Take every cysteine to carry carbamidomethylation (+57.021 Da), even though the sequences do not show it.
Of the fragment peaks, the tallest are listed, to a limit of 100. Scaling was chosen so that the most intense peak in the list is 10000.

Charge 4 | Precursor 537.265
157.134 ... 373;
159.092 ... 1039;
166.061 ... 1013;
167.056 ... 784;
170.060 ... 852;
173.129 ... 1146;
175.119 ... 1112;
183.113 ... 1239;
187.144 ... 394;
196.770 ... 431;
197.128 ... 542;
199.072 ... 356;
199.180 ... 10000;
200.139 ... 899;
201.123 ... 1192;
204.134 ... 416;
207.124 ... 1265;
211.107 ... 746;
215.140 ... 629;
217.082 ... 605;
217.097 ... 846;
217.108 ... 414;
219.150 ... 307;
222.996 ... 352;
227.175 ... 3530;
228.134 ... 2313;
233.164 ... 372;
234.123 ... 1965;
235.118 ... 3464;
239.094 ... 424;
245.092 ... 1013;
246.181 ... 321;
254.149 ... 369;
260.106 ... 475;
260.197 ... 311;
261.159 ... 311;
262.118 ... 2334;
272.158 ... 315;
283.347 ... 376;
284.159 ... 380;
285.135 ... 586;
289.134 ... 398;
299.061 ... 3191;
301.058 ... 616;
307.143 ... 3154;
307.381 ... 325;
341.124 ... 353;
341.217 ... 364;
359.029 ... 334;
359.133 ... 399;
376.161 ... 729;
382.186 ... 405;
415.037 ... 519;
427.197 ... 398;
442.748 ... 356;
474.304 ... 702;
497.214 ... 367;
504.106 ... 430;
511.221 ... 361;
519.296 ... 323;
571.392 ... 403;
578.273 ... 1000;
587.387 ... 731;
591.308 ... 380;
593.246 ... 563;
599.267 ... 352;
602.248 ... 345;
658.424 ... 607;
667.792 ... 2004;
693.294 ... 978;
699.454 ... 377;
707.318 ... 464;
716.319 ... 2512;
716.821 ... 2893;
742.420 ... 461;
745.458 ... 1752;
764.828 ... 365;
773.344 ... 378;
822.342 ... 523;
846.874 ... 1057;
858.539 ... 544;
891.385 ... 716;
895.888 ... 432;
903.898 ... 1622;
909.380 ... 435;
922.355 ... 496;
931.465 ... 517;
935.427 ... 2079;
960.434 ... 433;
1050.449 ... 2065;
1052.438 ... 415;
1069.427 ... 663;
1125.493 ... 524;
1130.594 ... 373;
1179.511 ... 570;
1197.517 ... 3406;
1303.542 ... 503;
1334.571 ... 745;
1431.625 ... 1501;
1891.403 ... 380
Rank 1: ILINFNPHFDLEDRDCK
Confidence: 99%
Competing matches: n/a
PTMs: only the fixed ones | Chemical formula: C95H144N26O29S | Monoisotopic mass: 2145.0313 Da | Explained intensity: 59% | Order taken from the database: R14-D15, C16-K17
Fragment annotation: a2 (199.180), internal IN-CO (200.139), internal PH-CO (207.124), b2 (227.175), internal IN (228.134), internal NF-CO (234.123), internal PH (235.118), internal NF (262.118), internal HF (285.135), y2-H2O (289.134), y2 (307.143), internal LIN (341.217), internal NFN (376.161), internal PHF (382.186), internal PHFD (497.214), y4 (578.273), y9(2+) (599.267), y10(2+) (667.792), y5 (693.294), y11-H2O(2+) (707.318), y11(2+) (716.319), y11(2+)+i (716.821), y12-NH3(2+) (764.828), y12(2+) (773.344), y6 (822.342), y13(2+) (846.874), y14(2+) (903.898), y7 (935.427), y15(2+) (960.434), y8 (1050.449), y9-H2O (1179.511), y9 (1197.517), y10 (1334.571), y11 (1431.625)

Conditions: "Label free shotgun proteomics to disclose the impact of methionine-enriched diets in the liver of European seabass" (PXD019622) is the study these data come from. Source species: Dicentrarchus labrax. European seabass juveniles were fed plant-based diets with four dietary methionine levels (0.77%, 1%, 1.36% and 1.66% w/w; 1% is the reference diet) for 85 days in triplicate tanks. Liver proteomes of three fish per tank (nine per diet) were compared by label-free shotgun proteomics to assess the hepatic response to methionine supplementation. Conditions of this sample: material: liver; time: 85 days of feeding. Protease for the digest: trypsin. Instrument = Q Exactive.